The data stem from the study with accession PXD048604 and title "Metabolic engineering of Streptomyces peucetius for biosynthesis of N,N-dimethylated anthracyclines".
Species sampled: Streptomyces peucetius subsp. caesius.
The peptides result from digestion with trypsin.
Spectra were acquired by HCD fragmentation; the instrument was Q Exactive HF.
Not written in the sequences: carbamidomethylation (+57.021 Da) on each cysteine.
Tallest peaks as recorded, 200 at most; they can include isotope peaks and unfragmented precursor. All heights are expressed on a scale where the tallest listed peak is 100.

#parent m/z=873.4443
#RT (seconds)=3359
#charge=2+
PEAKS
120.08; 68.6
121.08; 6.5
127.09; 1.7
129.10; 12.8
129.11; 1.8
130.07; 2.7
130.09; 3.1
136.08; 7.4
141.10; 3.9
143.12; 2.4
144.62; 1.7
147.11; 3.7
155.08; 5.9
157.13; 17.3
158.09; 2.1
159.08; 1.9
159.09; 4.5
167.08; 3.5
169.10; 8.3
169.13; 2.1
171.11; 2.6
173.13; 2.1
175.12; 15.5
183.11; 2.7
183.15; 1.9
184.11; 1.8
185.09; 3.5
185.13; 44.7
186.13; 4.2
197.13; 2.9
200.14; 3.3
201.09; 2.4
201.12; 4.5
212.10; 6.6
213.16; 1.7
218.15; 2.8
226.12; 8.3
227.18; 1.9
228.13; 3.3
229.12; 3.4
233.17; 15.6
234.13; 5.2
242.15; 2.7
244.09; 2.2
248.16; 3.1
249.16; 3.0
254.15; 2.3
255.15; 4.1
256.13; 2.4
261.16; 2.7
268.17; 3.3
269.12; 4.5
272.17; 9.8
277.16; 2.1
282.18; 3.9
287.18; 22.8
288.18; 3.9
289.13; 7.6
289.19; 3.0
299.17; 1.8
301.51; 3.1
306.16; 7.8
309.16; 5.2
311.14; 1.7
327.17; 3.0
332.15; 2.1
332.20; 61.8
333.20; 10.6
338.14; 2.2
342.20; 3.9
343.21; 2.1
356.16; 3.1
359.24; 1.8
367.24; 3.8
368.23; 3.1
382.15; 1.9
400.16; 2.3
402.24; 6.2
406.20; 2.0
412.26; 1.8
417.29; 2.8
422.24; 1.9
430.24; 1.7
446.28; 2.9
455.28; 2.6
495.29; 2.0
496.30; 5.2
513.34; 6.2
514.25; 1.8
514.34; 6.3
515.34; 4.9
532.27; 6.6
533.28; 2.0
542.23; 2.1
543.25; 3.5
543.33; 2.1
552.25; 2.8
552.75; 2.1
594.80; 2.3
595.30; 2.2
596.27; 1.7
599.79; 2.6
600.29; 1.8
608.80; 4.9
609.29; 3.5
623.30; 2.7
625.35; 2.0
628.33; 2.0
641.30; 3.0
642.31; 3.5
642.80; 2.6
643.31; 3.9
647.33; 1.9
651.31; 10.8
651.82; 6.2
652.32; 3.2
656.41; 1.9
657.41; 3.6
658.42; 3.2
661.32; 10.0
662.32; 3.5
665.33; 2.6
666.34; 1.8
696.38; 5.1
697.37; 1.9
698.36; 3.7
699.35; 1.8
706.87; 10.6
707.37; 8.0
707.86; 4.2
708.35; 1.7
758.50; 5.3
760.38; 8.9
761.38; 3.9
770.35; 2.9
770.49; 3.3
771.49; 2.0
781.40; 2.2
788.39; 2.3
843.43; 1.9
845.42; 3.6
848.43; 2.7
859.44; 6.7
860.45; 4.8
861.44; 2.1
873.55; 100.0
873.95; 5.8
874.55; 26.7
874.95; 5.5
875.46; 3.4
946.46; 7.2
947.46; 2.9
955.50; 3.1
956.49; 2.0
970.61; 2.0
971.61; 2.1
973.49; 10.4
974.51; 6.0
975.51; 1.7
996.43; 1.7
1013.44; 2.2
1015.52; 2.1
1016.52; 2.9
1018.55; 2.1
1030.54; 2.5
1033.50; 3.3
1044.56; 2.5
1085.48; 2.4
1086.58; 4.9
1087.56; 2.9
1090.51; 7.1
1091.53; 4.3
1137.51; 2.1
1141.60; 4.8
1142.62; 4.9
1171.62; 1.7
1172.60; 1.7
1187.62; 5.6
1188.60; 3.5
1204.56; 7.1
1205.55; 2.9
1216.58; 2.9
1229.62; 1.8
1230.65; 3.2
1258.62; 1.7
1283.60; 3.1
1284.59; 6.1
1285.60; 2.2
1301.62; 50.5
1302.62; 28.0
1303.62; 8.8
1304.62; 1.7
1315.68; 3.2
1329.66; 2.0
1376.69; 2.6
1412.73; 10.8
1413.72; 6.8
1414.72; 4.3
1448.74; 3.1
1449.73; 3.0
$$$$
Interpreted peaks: 120.08 immonium F, 332.20 b3+, 1301.62 y12+, 185.13 b2+, 1302.62 y12+ M+1, 157.13 a2+, 233.17 int(LF-CO), 129.10 y1-H2O+, 651.31 y12++, 333.20 b3+ M+1, 661.32 y6+, 760.38 y7+, 1303.62 y12+ M+2, 946.46 y8+, 1090.51 y10+, 1204.56 y11+, 532.27 y5+, 212.10 int(PN), 121.08 immonium F M+1, 651.82 y12++ M+1, 1284.59 y12-NH3+, 696.38 b7-NH3+, 201.12 y2-NH3+, 269.12 int(PNG), 159.09 immonium W, 186.13 b2+ M+1, 643.31 y6-H2O+, 761.38 y7+ M+1, 147.11 y1+, 642.31 y12-H2O++, 662.32 y6+ M+1, 229.12 int(VE), 200.14 y2-H2O+, 1033.50 y9+, 652.32 y12++ M+2, 356.16 int(PNGS), 130.09 y1-NH3+, 1283.60 y12-H2O+, 289.19 y3+, 947.46 y8+ M+1, 218.15 y2+, 261.16 int(LF), 642.80 y12-NH3++, 201.09 int(EA), 244.09 int(EN), 184.11 int(PN-CO), 1304.62 y12+ M+3
Leading candidate: ALFIPNGSWVENEAAK (good)
Modified residues: none
Formula: C80H120N20O24
Calculated mass: 1744.8784 Da
Precursor mass error: -2.5 ppm
Explained intensity: 42%
Cleavages seen: 13 of 15
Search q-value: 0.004
Neutral mass: 1744.874 Da